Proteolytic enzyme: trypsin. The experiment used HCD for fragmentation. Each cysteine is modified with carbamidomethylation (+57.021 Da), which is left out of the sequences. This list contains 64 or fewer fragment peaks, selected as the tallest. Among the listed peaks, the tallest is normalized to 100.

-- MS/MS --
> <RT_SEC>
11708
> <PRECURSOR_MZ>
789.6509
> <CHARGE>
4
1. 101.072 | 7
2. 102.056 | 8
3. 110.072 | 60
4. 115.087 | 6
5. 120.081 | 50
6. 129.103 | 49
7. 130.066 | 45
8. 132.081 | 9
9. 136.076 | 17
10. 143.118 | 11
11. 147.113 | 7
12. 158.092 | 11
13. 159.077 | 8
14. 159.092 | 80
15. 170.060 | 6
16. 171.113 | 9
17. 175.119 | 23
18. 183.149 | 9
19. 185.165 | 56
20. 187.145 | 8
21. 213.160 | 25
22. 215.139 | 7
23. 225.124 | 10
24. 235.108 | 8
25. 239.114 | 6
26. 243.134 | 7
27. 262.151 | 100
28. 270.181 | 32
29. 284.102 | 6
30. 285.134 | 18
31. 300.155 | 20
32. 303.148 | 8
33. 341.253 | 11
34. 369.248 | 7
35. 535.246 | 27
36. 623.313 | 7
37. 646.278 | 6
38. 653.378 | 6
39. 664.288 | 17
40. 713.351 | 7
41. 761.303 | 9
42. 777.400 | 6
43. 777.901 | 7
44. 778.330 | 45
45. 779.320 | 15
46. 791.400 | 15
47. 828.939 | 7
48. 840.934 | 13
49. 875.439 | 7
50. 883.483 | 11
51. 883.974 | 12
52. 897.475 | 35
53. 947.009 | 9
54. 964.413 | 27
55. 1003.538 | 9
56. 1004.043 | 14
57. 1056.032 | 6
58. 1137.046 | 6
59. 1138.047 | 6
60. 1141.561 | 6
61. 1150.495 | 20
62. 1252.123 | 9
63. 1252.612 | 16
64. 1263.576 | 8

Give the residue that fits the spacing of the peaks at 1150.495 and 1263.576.
The observed gap, 113.081, agrees with the residue mass of leucine or isoleucine (L/I), 113.084.

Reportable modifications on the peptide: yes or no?
No.

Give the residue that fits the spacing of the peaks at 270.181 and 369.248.
The residue mass of valine (V) is 99.068, which matches the gap of 99.067.

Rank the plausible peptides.
  LVGVFHTEYGALNRVHVLWWNESADSR [confident, 99%]

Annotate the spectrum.
102.056 [immonium E] | 110.072 [immonium H] | 120.081 [immonium F] | 136.076 [immonium Y] | 158.092 [y1-NH3] | 159.077 [int SA] | 159.092 [immonium W] | 175.119 [y1] | 185.165 [a2] | 213.160 [b2] | 239.114 [int HT] | 262.151 [y2] | 270.181 [b3] | 285.134 [int FH] | 341.253 [a4] | 369.248 [b4] | 535.246 [y5] | 646.278 [y6-H2O] | 653.378 [b6] | 664.288 [y6] | 761.303 [y7-NH3] | 778.330 [y7] | 828.939 [b15++] | 897.475 [b16++] | 947.009 [b17++] | 964.413 [y8] | 1003.538 [b18++] | 1004.043 [b18++ isotope] | 1137.046 [y19++] | 1150.495 [y9] | 1252.123 [y21++] | 1263.576 [y10]